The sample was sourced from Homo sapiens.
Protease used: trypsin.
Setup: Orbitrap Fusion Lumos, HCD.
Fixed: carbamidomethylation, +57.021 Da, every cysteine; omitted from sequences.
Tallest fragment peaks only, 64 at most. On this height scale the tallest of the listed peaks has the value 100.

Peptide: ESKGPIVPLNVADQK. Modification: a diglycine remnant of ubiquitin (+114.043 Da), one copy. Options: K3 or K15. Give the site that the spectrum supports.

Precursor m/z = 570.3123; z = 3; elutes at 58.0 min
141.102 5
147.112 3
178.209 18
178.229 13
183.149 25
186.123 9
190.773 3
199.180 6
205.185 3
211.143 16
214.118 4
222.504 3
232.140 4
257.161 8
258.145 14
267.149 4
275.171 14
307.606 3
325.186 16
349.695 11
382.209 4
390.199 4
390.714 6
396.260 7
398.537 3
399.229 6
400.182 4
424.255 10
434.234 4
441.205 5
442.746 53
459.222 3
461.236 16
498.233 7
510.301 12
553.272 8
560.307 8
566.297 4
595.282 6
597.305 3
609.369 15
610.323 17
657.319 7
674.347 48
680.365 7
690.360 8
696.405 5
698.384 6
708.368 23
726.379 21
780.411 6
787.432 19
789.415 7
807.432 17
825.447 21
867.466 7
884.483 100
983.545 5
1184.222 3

The modification must be on K3, not on K15, to fit y8 2+ at 442.746, b6 at 726.379 and y8 at 884.483. The site turns out to be K3: ESK[GG]GPIVPLNVADQK.

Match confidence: high
Peak identities: 147.112 is y1, 183.149 is internal PI-CO, 186.123 is internal NV-CO, 211.143 is internal PI, 214.118 is internal NV, 257.161 is y2-H2O, 258.145 is y2-NH3, 275.171 is y2, 325.186 is internal PLN, 390.199 is y3, 400.182 is internal NVAD, 424.255 is internal VPLN, 434.234 is y8-NH3 2+, 441.205 is b3-H2O, 442.746 is y8 2+, 459.222 is b3, 461.236 is y4, 498.233 is b4-H2O, 510.301 is internal K[GG]GPI, 560.307 is y5, 595.282 is b5-H2O, 610.323 is internal PLNVAD, 657.319 is y6-NH3, 674.347 is y6, 698.384 is a6, 708.368 is b6-H2O, 726.379 is b6, 787.432 is y7, 807.432 is b7-H2O, 825.447 is b7, 867.466 is y8-NH3, 884.483 is y8, 983.545 is y9